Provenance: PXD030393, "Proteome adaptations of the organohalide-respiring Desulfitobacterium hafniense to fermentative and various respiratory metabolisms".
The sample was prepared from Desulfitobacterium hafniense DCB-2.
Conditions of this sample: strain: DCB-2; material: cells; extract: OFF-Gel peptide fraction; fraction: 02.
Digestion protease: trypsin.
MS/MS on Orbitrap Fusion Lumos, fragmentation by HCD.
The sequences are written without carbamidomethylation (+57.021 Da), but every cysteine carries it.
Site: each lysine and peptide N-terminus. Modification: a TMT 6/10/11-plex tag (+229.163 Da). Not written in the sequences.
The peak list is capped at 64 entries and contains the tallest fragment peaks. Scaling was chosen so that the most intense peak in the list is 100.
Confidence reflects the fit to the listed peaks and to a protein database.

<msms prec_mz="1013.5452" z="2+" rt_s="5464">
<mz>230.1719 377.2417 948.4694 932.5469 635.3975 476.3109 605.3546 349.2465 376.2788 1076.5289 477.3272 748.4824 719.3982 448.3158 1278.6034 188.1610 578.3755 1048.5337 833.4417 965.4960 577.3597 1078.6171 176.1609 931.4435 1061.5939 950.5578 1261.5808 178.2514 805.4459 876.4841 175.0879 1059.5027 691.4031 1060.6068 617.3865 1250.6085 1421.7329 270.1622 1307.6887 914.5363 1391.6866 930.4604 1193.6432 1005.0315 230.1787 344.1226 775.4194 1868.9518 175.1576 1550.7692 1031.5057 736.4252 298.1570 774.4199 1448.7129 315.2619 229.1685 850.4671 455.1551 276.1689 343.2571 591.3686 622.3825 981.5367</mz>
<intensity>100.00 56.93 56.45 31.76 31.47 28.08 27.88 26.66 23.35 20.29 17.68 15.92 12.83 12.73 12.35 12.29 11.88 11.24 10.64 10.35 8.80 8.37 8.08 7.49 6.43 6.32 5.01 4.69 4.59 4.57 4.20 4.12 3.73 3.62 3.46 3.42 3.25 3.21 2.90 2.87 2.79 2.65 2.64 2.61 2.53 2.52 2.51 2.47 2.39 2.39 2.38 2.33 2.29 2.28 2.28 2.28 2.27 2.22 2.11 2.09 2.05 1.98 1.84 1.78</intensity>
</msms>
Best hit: FVENNDQW[Oxidation]LGTTK, probability 0.90
Mods: oxidation on W8
Molecular formula: C85[13C]8H142N20[15N]2O28
Precursor error: +9.1 ppm
Protein's organism: Desulfitobacterium hafniense
Peak identities: 230.17 tag ion; 344.12 internal NND; 349.25 a1; 376.28 y1; 377.24 b1; 448.32 a2; 476.31 b2; 477.33 y2; 577.36 a3; 578.38 y3; 605.35 b3; 617.39 y4-H2O; 635.40 y4; 691.40 a4; 719.40 b4; 748.48 y5; 805.45 a5; 833.44 b5; 930.46 b6-H2O; 931.44 b6-NH3; 932.55 y6-H2O; 948.47 b6; 950.56 y6; 1005.03 precursor-NH3^2+; 1048.53 a7; 1059.50 b7-NH3; 1060.61 y7-H2O; 1061.59 y7-NH3; 1076.53 b7; 1078.62 y7; 1193.64 y8; 1250.61 a8; 1261.58 b8-NH3; 1278.60 b8; 1307.69 y9; 1391.69 b9; 1421.73 y10; 1448.71 b10; 1550.77 y11